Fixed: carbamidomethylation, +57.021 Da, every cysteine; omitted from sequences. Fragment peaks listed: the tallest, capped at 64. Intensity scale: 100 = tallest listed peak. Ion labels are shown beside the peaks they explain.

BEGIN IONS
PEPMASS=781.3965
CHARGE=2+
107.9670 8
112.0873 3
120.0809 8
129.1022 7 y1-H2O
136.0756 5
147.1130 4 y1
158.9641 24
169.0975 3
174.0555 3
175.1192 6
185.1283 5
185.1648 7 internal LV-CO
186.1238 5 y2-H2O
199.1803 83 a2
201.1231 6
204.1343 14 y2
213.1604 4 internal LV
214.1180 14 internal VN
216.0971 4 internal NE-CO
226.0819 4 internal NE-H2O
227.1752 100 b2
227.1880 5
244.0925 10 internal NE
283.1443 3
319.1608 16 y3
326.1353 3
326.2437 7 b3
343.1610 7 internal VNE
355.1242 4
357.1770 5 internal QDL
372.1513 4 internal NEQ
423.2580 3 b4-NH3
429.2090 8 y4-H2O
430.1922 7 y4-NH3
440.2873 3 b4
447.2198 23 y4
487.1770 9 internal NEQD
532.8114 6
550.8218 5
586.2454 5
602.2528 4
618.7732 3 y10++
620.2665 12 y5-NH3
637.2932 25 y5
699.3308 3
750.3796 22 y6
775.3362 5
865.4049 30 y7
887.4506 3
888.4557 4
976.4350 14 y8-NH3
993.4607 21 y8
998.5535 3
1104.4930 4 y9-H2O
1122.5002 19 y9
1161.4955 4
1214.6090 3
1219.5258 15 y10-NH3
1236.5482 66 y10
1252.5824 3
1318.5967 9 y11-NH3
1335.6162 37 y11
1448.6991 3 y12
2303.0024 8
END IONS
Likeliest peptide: ILVNEQDLW(+3.99)QDGK
Confidence: very likely, 90%
Alternatives: n/a
Mods: oxidation to kynurenine on W9; Molecular formula: C68H108N18O24; Monoisotopic mass: 1560.7784 Da; Explained intensity: 81%; Backbone bonds with an ion: 12 of 12; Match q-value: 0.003; Protein's organism: Nitrososphaera viennensis; Stretches of unproven order: none

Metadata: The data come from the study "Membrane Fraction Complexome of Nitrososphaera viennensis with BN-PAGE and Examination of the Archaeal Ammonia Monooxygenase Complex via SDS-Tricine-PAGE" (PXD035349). Material from Nitrososphaera viennensis EN76 was analysed. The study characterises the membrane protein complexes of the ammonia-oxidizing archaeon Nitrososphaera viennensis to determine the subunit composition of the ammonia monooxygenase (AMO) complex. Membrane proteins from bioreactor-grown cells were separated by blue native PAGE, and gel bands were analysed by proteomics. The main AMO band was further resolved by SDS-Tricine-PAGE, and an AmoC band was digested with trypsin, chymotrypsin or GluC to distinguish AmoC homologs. Protease: trypsin. Spectrometer: Q Exactive HF. Multiply charged fragments may be listed at their singly charged m/z, since the data were charge-deconvoluted.